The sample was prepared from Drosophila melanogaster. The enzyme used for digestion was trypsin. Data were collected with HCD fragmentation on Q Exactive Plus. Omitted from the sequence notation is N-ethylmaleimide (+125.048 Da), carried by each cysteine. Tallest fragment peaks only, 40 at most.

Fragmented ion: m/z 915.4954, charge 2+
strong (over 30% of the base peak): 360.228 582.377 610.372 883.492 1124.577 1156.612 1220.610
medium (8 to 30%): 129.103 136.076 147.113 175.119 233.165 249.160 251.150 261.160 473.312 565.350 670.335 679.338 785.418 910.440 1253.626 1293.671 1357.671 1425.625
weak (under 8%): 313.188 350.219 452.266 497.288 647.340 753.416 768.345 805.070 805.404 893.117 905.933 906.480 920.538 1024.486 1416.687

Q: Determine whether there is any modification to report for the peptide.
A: Yep: oxidation on M14.

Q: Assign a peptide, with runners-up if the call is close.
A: FIVLHPVNPTLNYM[Oxidation]R (probable, 90%)

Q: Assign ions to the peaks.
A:
y(10): 1220.610
y(10)-CH4SO: 1156.612
prec-CH4SO^2: 883.492
b(5): 610.372
b(3): 360.228
a(5): 582.377
b(2): 261.160
y(11): 1357.671
y(11)^2: 679.338
y(11)-CH4SO: 1293.671
imm Y: 136.076
y(1): 175.119
y(7): 910.440
b(4): 473.312
y(11)-H2O^2: 670.335
int(LH): 251.150
a(2): 233.165
y(13)^2: 785.418
y(8): 1024.486
int(VLH): 350.219
y(11)-CH4SO^2: 647.340
y(13)-CH4SO^2: 753.416
prec-H2O^2: 906.480
b(8): 920.538

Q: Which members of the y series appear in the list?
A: y1, y7, y8, y10, y11 and y13.

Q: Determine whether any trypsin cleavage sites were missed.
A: No, none.

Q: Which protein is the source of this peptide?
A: Rab3 GTPase-activating protein catalytic subunit (Rab3GAP1, Q9VQ26), residues 133 to 147.

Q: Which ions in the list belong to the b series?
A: b2, b3, b4, b5 and b8.